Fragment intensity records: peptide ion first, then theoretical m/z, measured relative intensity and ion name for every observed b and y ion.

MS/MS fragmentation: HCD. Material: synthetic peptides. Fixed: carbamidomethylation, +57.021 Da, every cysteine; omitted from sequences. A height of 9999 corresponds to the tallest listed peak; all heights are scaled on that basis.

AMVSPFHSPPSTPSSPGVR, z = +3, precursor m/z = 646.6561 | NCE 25
1) 868.442,9999 y17++
2) 818.908,7997 y16++
3) 350.193,7299 y7++
4) 699.378,7099 y7
5) 203.085,4599 b2
6) 775.392,3999 y15++
7) 1081.564,1999 y11
8) 602.326,1700 y6
9) 1239.583,1600 b12
10) 302.153,1200 b3
11) 428.262,1200 y4
12) 541.285,1200 y11++
13) 515.294,1000 y5
14) 800.426,600 y8
15) 887.458,600 y9
16) 984.511,600 y10
17) 1138.535,600 b11
18) 389.185,500 b4
19) 477.729,500 b9++
20) 857.397,500 b8
21) 1168.596,500 y12

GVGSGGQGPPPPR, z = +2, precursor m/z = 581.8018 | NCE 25
1) 503.757,9999 y11++
2) 620.352,7797 y6
3) 563.330,7597 y5
4) 369.224,4599 y3
5) 466.277,3000 y4
6) 1006.506,2400 y11
7) 862.453,2300 y9
8) 157.097,1999 b2
9) 475.246,1600 y10++
10) 600.274,1600 b8
11) 543.252,1400 b7
12) 301.151,1300 b4
13) 805.432,1300 y8
14) 272.172,1200 y2
15) 748.410,900 y7
16) 794.379,900 b10
17) 214.119,700 b3
18) 358.172,600 b5
19) 553.291,600 y12++
20) 697.326,600 b9
21) 175.119,500 y1
22) 431.730,500 y9++
23) 949.485,500 y10
24) 415.194,300 b6
25) 891.432,300 b11
26) 374.709,200 y7++
27) 403.219,200 y8++
28) 988.485,200 b12

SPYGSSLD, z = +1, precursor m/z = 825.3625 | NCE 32
1) 405.177,9999 b4
2) 185.092,7699 b2
3) 348.155,4799 b3
4) 492.209,4199 b5
5) 738.330,2900 y7
6) 579.241,1800 b6
7) 247.129,1700 y2

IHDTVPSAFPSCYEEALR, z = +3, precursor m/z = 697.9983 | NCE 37
1) 1124.504,9999 y9
2) 1027.451,7001 y8
3) 566.293,5097 b5
4) 940.419,3701 y7
5) 780.389,3200 y6
6) 251.150,2300 b2
7) 562.756,2300 y9++
8) 617.325,2300 y5
9) 175.119,1999 y1
10) 488.283,1899 y4
11) 467.225,1700 b4
12) 359.240,1600 y3
13) 821.415,1600 b8
14) 366.177,1300 b3
15) 288.203,400 y2

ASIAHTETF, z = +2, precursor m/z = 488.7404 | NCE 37
1) 166.086,9999 y1
2) 267.134,2600 y2
3) 159.076,1999 b2
4) 480.257,1200 b5
5) 581.304,900 b6
6) 710.347,700 b7
7) 634.283,600 y5
8) 272.160,400 b3
9) 705.320,400 y6
10) 343.198,300 b4
11) 811.394,200 b8
12) 818.404,200 y7
13) 497.224,100 y4
14) 905.436,100 y8

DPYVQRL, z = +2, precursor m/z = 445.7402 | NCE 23
1) 678.393,9999 y5
2) 416.262,9198 y3
3) 515.330,9101 y4
4) 388.227,7597 y6++
5) 376.150,4199 b3
6) 213.087,3701 b2
7) 339.700,2400 y5++
8) 475.219,1400 b4
9) 380.193,1100 b6++
10) 288.203,1000 y2
11) 132.102,300 y1
12) 603.277,200 b5
13) 775.446,200 y6
14) 759.378,100 b6

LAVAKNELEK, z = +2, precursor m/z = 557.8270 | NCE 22
1) 465.766,9999 y8++
2) 831.457,4299 y7
3) 501.285,3701 y9++
4) 930.525,3000 y8
5) 185.128,2700 b2
6) 760.420,2400 y6
7) 632.325,2199 y5
8) 968.541,2099 b9
9) 284.197,1899 b3
10) 147.113,1500 y1
11) 355.234,1000 b4
12) 276.155,800 y2
13) 389.239,800 y3
14) 416.232,800 y7++
15) 839.499,700 b8
16) 726.414,600 b7
17) 518.282,500 y4
18) 484.774,400 b9++
19) 1001.563,400 y9

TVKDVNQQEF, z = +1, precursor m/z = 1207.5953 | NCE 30
1) 543.314,9999 b5
2) 444.245,8900 b4
3) 1007.479,6401 y8
4) 785.415,5297 b7
5) 657.357,5097 b6
6) 1042.516,4199 b9
7) 913.474,3300 b8
8) 423.187,2900 y3
9) 201.123,1600 b2

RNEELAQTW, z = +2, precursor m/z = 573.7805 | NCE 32
1) 841.416,9999 b7
2) 713.358,8998 b6
3) 306.145,6401 y2
4) 205.097,6298 y1
5) 642.321,5898 b5
6) 942.464,3999 b8
7) 529.237,3701 b4
8) 357.182,1000 b6++
9) 471.736,500 b8++
10) 321.664,400 b5++
11) 400.194,400 b3
12) 271.151,300 b2
13) 265.122,200 b4++